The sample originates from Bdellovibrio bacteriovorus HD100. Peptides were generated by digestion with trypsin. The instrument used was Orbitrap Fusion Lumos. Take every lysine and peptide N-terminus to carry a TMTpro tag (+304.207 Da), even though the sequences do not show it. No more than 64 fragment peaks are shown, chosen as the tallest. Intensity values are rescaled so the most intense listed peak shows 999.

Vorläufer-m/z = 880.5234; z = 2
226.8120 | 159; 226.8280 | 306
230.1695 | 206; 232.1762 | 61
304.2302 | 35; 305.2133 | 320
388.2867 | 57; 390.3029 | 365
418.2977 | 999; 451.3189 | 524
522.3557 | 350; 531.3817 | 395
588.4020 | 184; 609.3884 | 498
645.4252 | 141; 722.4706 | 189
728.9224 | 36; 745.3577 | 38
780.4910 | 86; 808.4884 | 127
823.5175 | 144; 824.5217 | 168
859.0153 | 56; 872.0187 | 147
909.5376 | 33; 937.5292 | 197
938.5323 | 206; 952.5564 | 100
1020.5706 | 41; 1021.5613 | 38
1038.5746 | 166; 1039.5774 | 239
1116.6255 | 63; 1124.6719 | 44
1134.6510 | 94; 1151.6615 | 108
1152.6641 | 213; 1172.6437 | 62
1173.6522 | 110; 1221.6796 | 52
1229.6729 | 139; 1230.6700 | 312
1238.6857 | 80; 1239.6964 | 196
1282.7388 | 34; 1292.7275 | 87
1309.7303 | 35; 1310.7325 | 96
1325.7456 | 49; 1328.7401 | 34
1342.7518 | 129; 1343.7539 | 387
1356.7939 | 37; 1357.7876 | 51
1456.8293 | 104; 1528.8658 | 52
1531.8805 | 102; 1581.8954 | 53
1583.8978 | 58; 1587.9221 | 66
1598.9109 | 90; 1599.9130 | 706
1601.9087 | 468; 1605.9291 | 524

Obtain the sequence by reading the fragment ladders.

From precursor m/z 880.5234 and charge 2+, the neutral mass comes to 1759.032 Da.

y ions read from the C-terminal end; the starting point is water plus a proton (19.018):
y1 451.3189: +432.3011 = K(+304.21)
y2 522.3557: +71.0368 = A
y3 609.3884: +87.0327 = S
y4 722.4706: +113.0822 = L/I
y5 823.5175: +101.0469 = T
y6 952.5564: +129.0389 = E
y8 1172.6437: +220.0873 = perhaps G + Y (order unknown)
y9 1229.6729: +57.0292 = G
y10 1342.7518: +113.0789 = L/I
Intact peptide (MH+) less the final y ion: 417.29 = L/I with the terminal +304.21

Reading from the N-terminal end, the b series starts at a proton (1.007):
b1 418.2977: +417.2904 = L/I with the terminal +304.21
b2 531.3817: +113.0840 = L/I
b3 588.4020: +57.0203 = G
b4 645.4252: +57.0232 = G
b5 808.4884: +163.0632 = Y
b6 937.5292: +129.0408 = E
b7 1038.5746: +101.0454 = T
b8 1151.6615: +113.0869 = L/I
b9 1238.6857: +87.0242 = S
b10 1309.7303: +71.0446 = A
What remains between the final b ion and the whole peptide (MH+, less water)? 432.30 = K(+304.21)

Calculated mass 1759.038 Da; matched peptide ILGGYETLSAK. The masses do not tell L from I, so that choice is not read from the ladders.

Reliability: confident
Marked peaks:
| m/z | ion |
|---|---|
| 451.3189 | y1 +K |
| 522.3557 | y2 +A |
| 609.3884 | y3 +S |
| 722.4706 | y4 +L |
| 823.5175 | y5 +T |
| 952.5564 | y6 +E |
| 1172.6437 | y8 +GY |
| 1229.6729 | y9 +G |
| 1342.7518 | y10 +L |
| 418.2977 | b1 +I |
| 531.3817 | b2 +L |
| 588.4020 | b3 +G |
| 645.4252 | b4 +G |
| 808.4884 | b5 +Y |
| 937.5292 | b6 +E |
| 1038.5746 | b7 +T |
| 1151.6615 | b8 +L |
| 1238.6857 | b9 +S |
| 1309.7303 | b10 +A |
| 1020.5706 | b7-H2O |
| 390.3029 | a1 |
| 780.4910 | a5 |
| 909.5376 | a6 |
| 872.0187 | prec-NH3++ |
| 305.2133 | cleaved tag |
| 938.5323 | b6 13C |